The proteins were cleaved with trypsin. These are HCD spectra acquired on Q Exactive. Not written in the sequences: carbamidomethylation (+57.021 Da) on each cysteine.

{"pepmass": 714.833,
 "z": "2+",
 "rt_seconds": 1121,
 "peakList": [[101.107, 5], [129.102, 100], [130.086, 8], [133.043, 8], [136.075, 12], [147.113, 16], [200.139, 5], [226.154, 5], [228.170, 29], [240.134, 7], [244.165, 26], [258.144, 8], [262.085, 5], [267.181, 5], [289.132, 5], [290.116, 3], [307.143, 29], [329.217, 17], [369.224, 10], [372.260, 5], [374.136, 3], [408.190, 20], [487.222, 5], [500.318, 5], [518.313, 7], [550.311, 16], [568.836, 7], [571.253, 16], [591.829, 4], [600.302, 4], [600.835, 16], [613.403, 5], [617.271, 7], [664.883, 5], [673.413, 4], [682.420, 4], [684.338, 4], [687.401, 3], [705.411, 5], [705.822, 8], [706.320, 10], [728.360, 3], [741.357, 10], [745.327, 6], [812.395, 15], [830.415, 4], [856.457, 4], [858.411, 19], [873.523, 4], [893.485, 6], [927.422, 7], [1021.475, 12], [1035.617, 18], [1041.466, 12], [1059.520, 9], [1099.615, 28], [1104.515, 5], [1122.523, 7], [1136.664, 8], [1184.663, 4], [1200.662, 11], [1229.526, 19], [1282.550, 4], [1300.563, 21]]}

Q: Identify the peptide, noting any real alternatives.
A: KAGMNDAGLYTCK
Certainty: high, 99%

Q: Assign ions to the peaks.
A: 147.113 y1 | 307.143 y2 | 408.190 y3 | 571.253 y4 | 684.338 y5 | 741.357 y6 | 812.395 y7 | 927.422 y8 | 1041.466 y9 | 1229.526 y11 | 1300.563 y12 | 200.139 b2 | 617.271 b6 | 745.327 b8 | 858.411 b9 | 1021.475 b10 | 1122.523 b11 | 1282.550 b12 | 129.102 y1-H2O | 130.086 y1-NH3 | 289.132 y2-H2O | 290.116 y2-NH3 | 240.134 b3-NH3 | 1104.515 b11-H2O | 101.107 a1 | 830.415 a9 | 705.822 parent-H2O^2 | 706.320 parent-NH3^2 | 262.085 int. TC | 133.043 imm(C(cam)) | 136.075 imm(Y)
Probable co-eluting peptide: VKTPEM(+15.99)IIQKPK, charge 2, m/z 714.42; its peaks: 228.170 b2 | 244.165 y2 | 329.217 b3 | 372.260 y3 | 500.318 y4 | 613.403 y5 | 873.523 y7 | 1099.615 y9 | 1184.663 b10 | 1200.662 y10